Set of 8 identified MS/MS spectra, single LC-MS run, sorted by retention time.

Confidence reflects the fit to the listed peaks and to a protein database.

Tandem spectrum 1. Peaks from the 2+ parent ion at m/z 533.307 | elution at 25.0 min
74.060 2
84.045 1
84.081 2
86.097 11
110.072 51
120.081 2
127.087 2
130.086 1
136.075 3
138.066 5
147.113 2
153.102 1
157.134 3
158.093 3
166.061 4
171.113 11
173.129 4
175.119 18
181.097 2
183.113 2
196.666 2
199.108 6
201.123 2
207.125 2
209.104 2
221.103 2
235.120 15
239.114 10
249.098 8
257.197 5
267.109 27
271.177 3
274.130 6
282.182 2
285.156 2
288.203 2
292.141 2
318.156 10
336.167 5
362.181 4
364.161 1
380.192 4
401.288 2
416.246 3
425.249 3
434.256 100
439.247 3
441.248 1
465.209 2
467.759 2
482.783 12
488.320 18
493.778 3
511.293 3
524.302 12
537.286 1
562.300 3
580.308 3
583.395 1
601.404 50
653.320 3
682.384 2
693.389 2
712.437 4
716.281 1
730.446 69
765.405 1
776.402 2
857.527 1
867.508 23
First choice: TPHEISLIR, probability 99%
Modifications: none
Chemical formula: C47H80N14O14
Monoisotopic mass: 1064.5978 Da
Backbone bonds with an ion: 8 of 8
Precursor neutral mass: 1064.599 Da
Interpreted peaks: a1 74.060, imm. E-H2O 84.045, imm. L/I 86.097, imm. H 110.072, y1-NH3 158.093, a2 171.113, IS-CO internal 173.129, y1 175.119, b2-H2O 181.097, IS-H2O internal 183.113, b2 199.108, IS internal 201.123, PH-CO internal 207.125, PH internal 235.120, HE-CO internal 239.114, HE-H2O internal 249.098, HE internal 267.109, y2-NH3 271.177, y2 288.203, b3-H2O 318.156, b3 336.167, HEI-H2O internal 362.181, PHE internal 364.161, HEI internal 380.192, y3 401.288, y7-H2O^2+ 425.249, y7^2+ 434.256, b4 465.209, y8^2+ 482.783, y4 488.320, precursor-H2O^2+ 524.302, y5-H2O 583.395, y5 601.404, y6-H2O 712.437, y6 730.446, y7 867.508

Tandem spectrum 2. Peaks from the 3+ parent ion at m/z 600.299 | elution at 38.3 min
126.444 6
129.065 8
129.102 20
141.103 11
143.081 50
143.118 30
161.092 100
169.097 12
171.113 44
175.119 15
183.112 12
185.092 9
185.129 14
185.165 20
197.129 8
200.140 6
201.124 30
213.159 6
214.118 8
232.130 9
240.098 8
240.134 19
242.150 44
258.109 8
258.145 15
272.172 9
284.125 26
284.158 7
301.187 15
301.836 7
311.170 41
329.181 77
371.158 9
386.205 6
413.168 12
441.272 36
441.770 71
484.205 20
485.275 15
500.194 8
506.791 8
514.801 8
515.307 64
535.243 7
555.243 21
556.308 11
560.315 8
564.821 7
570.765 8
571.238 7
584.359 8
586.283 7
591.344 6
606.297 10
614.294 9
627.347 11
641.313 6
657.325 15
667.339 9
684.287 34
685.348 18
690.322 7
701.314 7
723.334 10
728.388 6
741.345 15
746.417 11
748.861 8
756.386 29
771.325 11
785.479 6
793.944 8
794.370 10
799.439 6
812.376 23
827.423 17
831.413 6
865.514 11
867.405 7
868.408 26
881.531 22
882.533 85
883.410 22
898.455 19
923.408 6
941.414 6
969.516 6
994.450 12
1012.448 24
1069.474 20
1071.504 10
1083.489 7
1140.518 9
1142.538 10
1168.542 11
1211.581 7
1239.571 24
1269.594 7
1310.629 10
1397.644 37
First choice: AGLSPADEAAEKEQVAAAA, probability 99%
Modifications: none
Chemical formula: C75H123N21O30
Monoisotopic mass: 1797.8745 Da
Backbone bonds with an ion: 12 of 18
Precursor neutral mass: 1797.875 Da
Interpreted peaks: b2 129.065, y2-H2O 143.081, y2 161.092, y3-H2O 214.118, y3 232.130, GLS-H2O internal 240.134, b3 242.150, GLS internal 258.145, PAD internal 284.125, a4 301.187, b4-H2O 311.170, b4 329.181, SPAD internal 371.158, KEQ internal 386.205, PADE internal 413.168, PADEA internal 484.205, PADEAA internal 555.243, y7-H2O 641.313, b14-H2O^2+ 690.322, b8-H2O 723.334, b8 741.345, b15^2+ 748.861, b9-H2O 794.370, b9 812.376, b10 883.410, y9-H2O 898.455, b11-H2O 994.450, b11 1012.448, b13 1269.594, b14 1397.644

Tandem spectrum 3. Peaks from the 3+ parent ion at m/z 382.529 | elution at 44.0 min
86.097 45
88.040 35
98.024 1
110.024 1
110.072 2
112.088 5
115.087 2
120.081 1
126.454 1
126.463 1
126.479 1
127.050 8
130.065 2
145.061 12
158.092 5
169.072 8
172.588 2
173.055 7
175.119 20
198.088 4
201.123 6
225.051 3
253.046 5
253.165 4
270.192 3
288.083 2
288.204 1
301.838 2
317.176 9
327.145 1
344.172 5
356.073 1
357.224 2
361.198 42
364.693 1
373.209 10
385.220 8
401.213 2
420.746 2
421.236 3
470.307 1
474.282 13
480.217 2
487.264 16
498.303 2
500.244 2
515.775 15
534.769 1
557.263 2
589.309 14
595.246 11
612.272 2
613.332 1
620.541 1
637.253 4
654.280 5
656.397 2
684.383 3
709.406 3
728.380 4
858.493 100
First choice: DGDLRDIWR, probability 99%
Modifications: none
Chemical formula: C49H76N16O16
Monoisotopic mass: 1144.5625 Da
Backbone bonds with an ion: 8 of 8
Precursor neutral mass: 1144.565 Da
Interpreted peaks: imm. L/I 86.097, a1 88.040, imm. R-NH3 112.088, a2 145.061, y1-NH3 158.092, y2-NH3^2+ 172.588, b2 173.055, y1 175.119, LR internal 270.192, b3 288.083, y2-NH3 344.172, y2 361.198, y5-NH3^2+ 364.693, y5^2+ 373.209, DLR internal 385.220, y6-H2O^2+ 420.746, y6-NH3^2+ 421.236, y3 474.282, y7^2+ 487.264, LRDI internal 498.303, DLRD internal 500.244, y8^2+ 515.775, b5 557.263, y4 589.309, b6-H2O 654.280, y5-NH3 728.380, y6 858.493

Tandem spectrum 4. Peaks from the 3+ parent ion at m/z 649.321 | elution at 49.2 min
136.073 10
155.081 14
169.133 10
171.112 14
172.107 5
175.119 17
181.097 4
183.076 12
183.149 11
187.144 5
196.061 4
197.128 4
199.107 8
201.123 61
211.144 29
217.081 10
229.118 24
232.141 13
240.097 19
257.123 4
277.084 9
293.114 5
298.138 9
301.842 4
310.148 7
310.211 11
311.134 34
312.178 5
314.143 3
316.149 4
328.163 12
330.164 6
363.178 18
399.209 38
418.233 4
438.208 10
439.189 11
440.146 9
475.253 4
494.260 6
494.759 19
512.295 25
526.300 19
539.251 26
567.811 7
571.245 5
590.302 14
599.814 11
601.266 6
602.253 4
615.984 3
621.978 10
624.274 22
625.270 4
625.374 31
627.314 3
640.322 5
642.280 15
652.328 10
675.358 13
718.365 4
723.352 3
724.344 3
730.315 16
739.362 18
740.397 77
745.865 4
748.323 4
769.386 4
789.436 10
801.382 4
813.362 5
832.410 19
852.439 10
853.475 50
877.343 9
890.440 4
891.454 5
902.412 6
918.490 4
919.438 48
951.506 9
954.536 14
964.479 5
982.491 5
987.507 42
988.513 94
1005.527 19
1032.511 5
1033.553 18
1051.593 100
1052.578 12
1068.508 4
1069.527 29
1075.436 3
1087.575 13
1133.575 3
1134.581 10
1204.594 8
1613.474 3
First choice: QAQQYEM[Oxidation]PTIDLLSHR, probability 99%
Modifications: oxidation on M7
Chemical formula: C83H132N24O28S
Monoisotopic mass: 1944.9364 Da
Backbone bonds with an ion: 12 of 15
Precursor neutral mass: 1944.941 Da
Interpreted peaks: imm. Y 136.073, a2 172.107, y1 175.119, b2-NH3 183.076, b3-H2O 310.148, b3-NH3 311.134, y2 312.178, b3 328.163, TID internal 330.164, y3 399.209, b4-H2O 438.208, b4-NH3 439.189, YEM[Oxidation] internal 440.146, y4 512.295, y9^2+ 526.300, y10^2+ 599.814, b5-H2O 601.266, b5-NH3 602.253, y5 625.374, b6-H2O 730.315, y6 740.397, y12^2+ 745.865, b6 748.323, y13-NH3^2+ 801.382, y7 853.475, b7-H2O 877.343, y8 954.536, y9 1051.593, b9-H2O 1075.436
Probable second peptide in the scan: EQAQNAVATLSNQNLMGR (3+), giving y2 232.141, y3 363.178, b5 571.245, b6 642.280, y6 718.365, y7 832.410, y8 919.438, y10 1133.575

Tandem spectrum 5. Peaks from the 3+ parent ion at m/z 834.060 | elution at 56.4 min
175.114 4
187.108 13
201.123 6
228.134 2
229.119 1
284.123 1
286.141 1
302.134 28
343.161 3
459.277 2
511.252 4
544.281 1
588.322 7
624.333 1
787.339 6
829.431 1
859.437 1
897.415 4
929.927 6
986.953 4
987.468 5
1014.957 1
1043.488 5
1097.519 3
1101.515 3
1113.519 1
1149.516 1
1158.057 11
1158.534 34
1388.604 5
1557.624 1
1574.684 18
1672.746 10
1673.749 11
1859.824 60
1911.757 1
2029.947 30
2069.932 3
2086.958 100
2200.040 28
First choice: SVDLGGIWVGEEESQPNDEQRR, probability 90%
Modifications: none
Chemical formula: C104H162N32O40
Monoisotopic mass: 2499.1626 Da
Backbone bonds with an ion: 9 of 21
Precursor neutral mass: 2499.158 Da
Interpreted peaks: b2 187.108, LGG internal 228.134, b3-H2O 284.123, DLG internal 286.141, b3 302.134, DLGG internal 343.161, y3 459.277, b6-H2O 511.252, y4 588.322, b7-H2O 624.333, y13^2+ 787.339, y7-NH3 897.415, y15^2+ 929.927, y17^2+ 1014.957, y18^2+ 1043.488, y14 1672.746, y14 isotope 1673.749

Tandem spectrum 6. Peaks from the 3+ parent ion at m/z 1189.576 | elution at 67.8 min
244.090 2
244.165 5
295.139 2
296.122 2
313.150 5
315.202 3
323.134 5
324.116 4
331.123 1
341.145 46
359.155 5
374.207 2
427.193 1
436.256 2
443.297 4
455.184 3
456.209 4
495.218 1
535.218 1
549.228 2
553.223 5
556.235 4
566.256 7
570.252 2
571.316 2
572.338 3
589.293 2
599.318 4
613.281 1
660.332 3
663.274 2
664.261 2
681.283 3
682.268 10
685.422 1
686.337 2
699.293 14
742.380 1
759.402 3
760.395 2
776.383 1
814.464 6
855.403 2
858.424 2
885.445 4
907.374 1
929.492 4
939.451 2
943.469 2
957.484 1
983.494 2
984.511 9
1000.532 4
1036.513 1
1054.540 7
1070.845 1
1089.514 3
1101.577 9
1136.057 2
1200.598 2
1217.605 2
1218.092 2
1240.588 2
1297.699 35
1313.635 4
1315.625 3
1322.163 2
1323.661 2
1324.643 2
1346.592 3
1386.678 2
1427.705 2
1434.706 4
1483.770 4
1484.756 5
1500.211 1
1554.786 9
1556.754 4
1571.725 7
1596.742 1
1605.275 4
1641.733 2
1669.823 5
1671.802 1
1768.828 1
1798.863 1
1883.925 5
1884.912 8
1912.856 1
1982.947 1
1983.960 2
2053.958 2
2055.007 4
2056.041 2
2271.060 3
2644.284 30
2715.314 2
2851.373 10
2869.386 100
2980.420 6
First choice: [Acetyl]-TTNPNEPGAPLYSQAVSQDAGEPVTADEIEKAPK, probability 99%
Modifications: acetylation on the N-terminus
Chemical formula: C153H240N40O58
Monoisotopic mass: 3565.7060 Da
Backbone bonds with an ion: 21 of 33
Precursor neutral mass: 3565.706 Da
Interpreted peaks: NE internal 244.090, y2 244.165, TNP-H2O internal 295.139, TNP internal 313.150, y3 315.202, SQD internal 331.123, b3-H2O 341.145, b3 359.155, PLY internal 374.207, TNPN internal 427.193, PGAPL internal 436.256, y4 443.297, NPNE internal 455.184, b4 456.209, PNEPG internal 495.218, b5-NH3 553.223, PNEPGA internal 566.256, b5 570.252, y5 572.338, PLYSQ internal 589.293, PGAPLY internal 599.318, PVTADE internal 613.281, PLYSQA internal 660.332, b6-H2O 681.283, b6-NH3 682.268, y6 685.422, b6 699.293, y14^2+ 742.380, y7 814.464, b9-NH3 907.374, y8 929.492, y9-NH3 983.494, y9 1000.532, y10 1101.577, y12 1297.699, y25-NH3^2+ 1313.635, y25^2+ 1322.163, y28^2+ 1434.706, y14 1483.770, y15 1554.786, y16 1669.823, y18 1884.912, y19 1983.960, y20 2055.007, y28-NH3 2851.373, y29-NH3 2980.420

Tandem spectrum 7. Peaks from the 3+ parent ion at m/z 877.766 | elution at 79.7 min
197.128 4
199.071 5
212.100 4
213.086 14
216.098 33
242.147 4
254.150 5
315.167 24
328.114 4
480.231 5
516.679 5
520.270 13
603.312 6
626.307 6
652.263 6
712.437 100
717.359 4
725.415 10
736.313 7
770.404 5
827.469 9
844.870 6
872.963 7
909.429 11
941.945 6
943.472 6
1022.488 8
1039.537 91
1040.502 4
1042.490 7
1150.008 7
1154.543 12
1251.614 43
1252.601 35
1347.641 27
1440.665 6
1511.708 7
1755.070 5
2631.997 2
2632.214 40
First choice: SQVLSYC[Carbamidomethyl]ALVATSPDPDDPEVVIR, probability 90%
Modifications: carbamidomethylation on C7
Chemical formula: C114H183N29O40S
Monoisotopic mass: 2630.2898 Da
Backbone bonds with an ion: 8 of 23
Precursor neutral mass: 2630.276 Da
Interpreted peaks: b2-NH3 199.071, PD internal 213.086, b2 216.098, b3 315.167, DPD internal 328.114, y9^2+ 520.270, y11^2+ 626.307, y6 712.437, y7 827.469, b8 909.429, b9 1022.488, y9 1039.537, y11 1251.614

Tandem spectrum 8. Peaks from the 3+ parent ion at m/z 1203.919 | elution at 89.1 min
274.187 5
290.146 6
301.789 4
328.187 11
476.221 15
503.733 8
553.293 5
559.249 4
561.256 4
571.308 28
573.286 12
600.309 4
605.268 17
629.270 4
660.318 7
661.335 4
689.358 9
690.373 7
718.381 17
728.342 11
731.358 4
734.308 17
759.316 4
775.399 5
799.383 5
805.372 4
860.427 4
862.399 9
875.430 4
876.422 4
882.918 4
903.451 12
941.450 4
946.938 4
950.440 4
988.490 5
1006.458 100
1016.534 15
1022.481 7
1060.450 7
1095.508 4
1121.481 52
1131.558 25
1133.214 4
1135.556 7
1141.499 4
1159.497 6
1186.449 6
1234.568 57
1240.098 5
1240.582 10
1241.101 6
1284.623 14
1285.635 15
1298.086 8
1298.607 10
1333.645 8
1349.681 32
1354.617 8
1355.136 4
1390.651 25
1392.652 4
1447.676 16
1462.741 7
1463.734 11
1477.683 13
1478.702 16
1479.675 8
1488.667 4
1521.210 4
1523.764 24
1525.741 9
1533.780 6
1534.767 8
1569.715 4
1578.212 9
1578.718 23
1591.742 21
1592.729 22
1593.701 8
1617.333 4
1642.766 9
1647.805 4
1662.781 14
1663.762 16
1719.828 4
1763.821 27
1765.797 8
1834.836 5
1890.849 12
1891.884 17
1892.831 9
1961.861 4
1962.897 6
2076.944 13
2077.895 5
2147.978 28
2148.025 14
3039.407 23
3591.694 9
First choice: DVIKDFGQIDAFIANAGATANSGVIDGSKEEWDR, probability 99%
Modifications: none
Chemical formula: C157H241N43O55
Monoisotopic mass: 3608.7383 Da
Backbone bonds with an ion: 27 of 33
Precursor neutral mass: 3608.735 Da
Interpreted peaks: y2 290.146, b3 328.187, y3 476.221, y8^2+ 503.733, b5-H2O 553.293, y9^2+ 561.256, b5 571.308, y4 605.268, b6 718.381, y5 734.308, b7 775.399, y6 862.399, b8 903.451, y8 1006.458, b9 1016.534, y9 1121.481, b10 1131.558, y10 1234.568, y24^2+ 1240.098, y11 1333.645, b12 1349.681, y12 1390.651, b13 1462.741, b13 isotope 1463.734, y13 1477.683, b14 1533.780, y14 1591.742, b15 1647.805, y15 1662.781, y16 1763.821, y17 1834.836, y18 1891.884, y19 1962.897, y20 2076.944, y21 2147.978, y29 3039.407

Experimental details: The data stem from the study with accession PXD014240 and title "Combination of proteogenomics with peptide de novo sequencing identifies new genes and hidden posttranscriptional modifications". The sample analysed here came from Sordaria macrospora. Experimental condition: strain: R19027 (wild type); genotype: wild type; genome: PRJNA391581; material: mycelium; time: 7 days; medium: BMM liquid medium; method: trypsin digestion, pH 8. Enzyme: trypsin.